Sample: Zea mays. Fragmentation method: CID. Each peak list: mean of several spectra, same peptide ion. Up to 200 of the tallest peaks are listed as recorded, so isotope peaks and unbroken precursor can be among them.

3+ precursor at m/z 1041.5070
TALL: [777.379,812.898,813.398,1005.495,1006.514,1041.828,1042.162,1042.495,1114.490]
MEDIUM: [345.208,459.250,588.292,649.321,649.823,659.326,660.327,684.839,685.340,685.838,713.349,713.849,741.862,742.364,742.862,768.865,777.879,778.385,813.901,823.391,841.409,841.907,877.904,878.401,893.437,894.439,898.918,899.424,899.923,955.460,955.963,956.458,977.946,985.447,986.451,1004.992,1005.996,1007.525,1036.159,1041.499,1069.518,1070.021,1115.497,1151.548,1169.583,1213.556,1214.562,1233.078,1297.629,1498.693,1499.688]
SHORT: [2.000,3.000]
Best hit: ALLHSDQQLYQAGGAAGDLVEYYAENPTK
Estimated probability: 99%
Mods: none; Monoisotopic mass: 3121.4993 Da; Backbone bonds with an ion: 18 of 28; Residues the ladder does not order: A1-Q8, P27-K29
Peak annotations:
345.208 y3
459.250 y4
588.292 y5
649.321 b11(2+)
649.823 b11(2+) 13C
659.326 y6
660.327 y6 13C
684.839 b12(2+)
685.340 b12(2+) 13C
685.838 b12(2+) 13C2
713.349 b13(2+)
713.849 b13(2+) 13C
741.862 b14(2+)
742.364 b14(2+) 13C
742.862 b14(2+) 13C2
768.865 b15-17(2+)
777.379 b15(2+)
777.879 b15(2+) 13C
778.385 b15(2+) 13C2
812.898 b16(2+)
813.398 b16(2+) 13C
813.901 b16(2+) 13C2
841.409 b17(2+)
841.907 b17(2+) 13C
877.904 y17(2+)
878.401 y17(2+) 13C
893.437 b8
894.439 b8 13C
898.918 b18(2+)
899.424 b18(2+) 13C
899.923 b18(2+) 13C2
955.460 b19(2+)
955.963 b19(2+) 13C
956.458 b19(2+) 13C2
985.447 y8
986.451 y8 13C
1004.992 b20(2+)
1005.495 b20(2+) 13C
1005.996 b20(2+) 13C2
1006.514 b9
1007.525 b9 13C
1041.499 precursor(3+)
1041.828 precursor(3+) 13C
1042.162 precursor(3+) 13C2
1042.495 precursor(3+) 13C3
1069.518 b21(2+)
1070.021 b21(2+) 13C
1114.490 y9
1115.497 y9 13C
1169.583 b10
1213.556 y10
1214.562 y10 13C
1297.629 b11
1498.693 y13
1499.688 y13 13C